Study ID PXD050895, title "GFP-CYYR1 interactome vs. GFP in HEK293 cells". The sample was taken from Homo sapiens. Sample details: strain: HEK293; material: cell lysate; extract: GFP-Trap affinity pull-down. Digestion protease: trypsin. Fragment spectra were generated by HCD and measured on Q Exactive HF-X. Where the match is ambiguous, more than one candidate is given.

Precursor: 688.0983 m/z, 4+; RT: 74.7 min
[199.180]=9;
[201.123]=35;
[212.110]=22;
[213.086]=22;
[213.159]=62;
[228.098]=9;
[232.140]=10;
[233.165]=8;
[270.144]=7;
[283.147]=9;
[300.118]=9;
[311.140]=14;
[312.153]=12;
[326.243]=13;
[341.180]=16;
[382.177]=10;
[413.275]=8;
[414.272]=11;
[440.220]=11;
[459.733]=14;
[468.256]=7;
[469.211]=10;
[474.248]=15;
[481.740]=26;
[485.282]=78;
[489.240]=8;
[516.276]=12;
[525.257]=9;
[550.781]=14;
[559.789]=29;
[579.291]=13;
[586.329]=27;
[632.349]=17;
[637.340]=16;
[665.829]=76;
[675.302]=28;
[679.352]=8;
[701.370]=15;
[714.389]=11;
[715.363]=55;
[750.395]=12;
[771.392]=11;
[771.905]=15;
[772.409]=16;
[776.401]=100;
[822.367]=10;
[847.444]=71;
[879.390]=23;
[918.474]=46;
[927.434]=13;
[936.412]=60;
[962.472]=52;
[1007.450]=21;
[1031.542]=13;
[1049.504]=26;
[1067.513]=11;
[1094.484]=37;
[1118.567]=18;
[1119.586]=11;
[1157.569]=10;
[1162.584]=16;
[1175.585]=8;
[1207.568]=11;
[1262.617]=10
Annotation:
- 232.140: y2
- 489.240: y4
- 675.302: y6
- 822.367: y7
- 879.390: y8
- 936.412: y9
- 1007.450: y10
- 1094.484: y11
- 1207.568: y12
- 771.392: b7
- 459.733: b8 2+
- 1031.542: b9
- 516.276: b9 2+
- 1118.567: b10
- 559.789: b10 2+
- 665.829: b12 2+
- 715.363: b13 2+
- 771.905: b14 2+
- 550.781: b10-H2O 2+
- 300.118: SPD internal
- 312.153: PDV internal
- 326.243: VIL internal
- 413.275: VILS internal
- 772.409: b14 2+ isotope
Assignment: RYGHASVFLSPDVILSAGGFGEQEGR
How sure: 0.99
Competing matches: none
Modifications: none
Mass error: +0.8 ppm
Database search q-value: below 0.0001
Protein match: tRNA wybutosine-synthesizing protein 4 (LCMT2, O60294)
Protein positions: 357-382
Measured neutral mass: 2748.364 Da
Order not fixed by the main ion series: R1-V7, P11-D12, G21-E22, Q23-E24, G25-R26